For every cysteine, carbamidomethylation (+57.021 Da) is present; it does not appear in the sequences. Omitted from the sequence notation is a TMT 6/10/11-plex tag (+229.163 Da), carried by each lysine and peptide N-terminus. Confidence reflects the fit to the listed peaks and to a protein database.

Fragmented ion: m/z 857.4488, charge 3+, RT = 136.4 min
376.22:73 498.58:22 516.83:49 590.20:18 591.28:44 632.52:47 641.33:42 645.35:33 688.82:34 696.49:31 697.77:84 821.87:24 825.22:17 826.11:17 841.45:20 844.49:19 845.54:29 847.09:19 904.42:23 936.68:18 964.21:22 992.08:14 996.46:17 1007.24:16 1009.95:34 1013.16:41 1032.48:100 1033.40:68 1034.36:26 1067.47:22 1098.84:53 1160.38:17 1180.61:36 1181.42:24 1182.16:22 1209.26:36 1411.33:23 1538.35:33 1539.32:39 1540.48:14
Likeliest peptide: LEFDGLYITEQPSEDDIK 90%
Calculated mass: 2569.3205 Da
Share of listed intensity explained: 43%
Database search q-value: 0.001
Neutral mass: 2569.325 Da
Explained peaks: 376.22 is y1+, 1032.48 is y7+, 516.83 is y7++, 645.35 is y9++, 904.42 is b6+, 1067.47 is b7+, 1180.61 is b8+, 641.33 is b9++, 632.52 is b9-H2O++, 591.28 is a3+, 1033.40 is y7+ M+1, 1181.42 is b8+ M+1

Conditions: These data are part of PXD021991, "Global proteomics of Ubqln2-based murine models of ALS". The study's record names Homo sapiens and Mus musculus. Urea lysis, reduction/alkylation, methanol-chloroform precipitation, LysC/trypsin digestion, TMT10-plex labelling, basic-pH reversed-phase fractionation (12 fractions), nanoLC C18 with SPS-MS3 on an Orbitrap Fusion. Sample conditions: material: hippocampus; tmt channels: Ubqln2 knockout and wild type littermates mixed; method: TMT10-plex SPS-MS3, Orbitrap Fusion; fraction: 1. The peptides come from proteins digested with trypsin. Fragmentation = CID. The fragment scans are low resolution (about ±0.5 m/z).